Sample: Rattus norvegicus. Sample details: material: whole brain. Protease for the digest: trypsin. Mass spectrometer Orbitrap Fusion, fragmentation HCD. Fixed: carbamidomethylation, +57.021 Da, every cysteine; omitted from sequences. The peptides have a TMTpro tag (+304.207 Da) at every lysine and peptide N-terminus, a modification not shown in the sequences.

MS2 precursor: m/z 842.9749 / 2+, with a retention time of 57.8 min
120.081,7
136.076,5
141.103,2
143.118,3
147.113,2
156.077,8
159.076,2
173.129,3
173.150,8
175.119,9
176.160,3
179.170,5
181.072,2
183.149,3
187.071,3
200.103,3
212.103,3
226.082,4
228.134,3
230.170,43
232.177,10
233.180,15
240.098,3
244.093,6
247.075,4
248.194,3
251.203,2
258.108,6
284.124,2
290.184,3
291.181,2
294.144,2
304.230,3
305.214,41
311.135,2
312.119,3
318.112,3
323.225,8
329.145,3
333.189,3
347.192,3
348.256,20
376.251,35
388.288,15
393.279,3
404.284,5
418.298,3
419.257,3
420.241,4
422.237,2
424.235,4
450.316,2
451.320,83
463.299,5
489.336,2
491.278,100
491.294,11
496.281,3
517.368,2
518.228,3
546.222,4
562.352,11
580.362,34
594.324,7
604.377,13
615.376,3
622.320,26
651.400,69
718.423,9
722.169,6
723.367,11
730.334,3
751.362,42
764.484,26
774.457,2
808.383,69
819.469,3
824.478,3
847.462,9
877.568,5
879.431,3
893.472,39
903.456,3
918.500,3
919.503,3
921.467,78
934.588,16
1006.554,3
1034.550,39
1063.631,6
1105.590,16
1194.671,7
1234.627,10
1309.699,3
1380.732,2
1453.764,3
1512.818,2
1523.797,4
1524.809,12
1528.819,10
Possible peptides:
1) ADMEGLIAEK | 0.99
PTMs: only the fixed ones | Matched intensity: 69% | Cleavages seen: 9 of 9 | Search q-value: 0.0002 | Protein match: Golgin subfamily A member 4 (Golga4, Q5U4E6) | Protein positions: 1352-1361 | Species: Rattus norvegicus
Matched peaks:
y1	451.320
y2	580.362
y3	651.400
y4	764.484
y5	877.568
y6	934.588
y7	1063.631
y8	1194.671
y9	1309.699
b1	376.251
b2	491.278
b3	622.320
b4	751.362
b5	808.383
b6	921.467
b7	1034.550
b8	1105.590
b9	1234.627
y2-H2O	562.352
b6-H2O	903.456
a1	348.256
a3	594.324
a4	723.367
a6	893.472
a7	1006.554
internal EG-CO	159.076
internal EG	187.071
internal DM	247.075
internal MEG	318.112
tag ion	305.214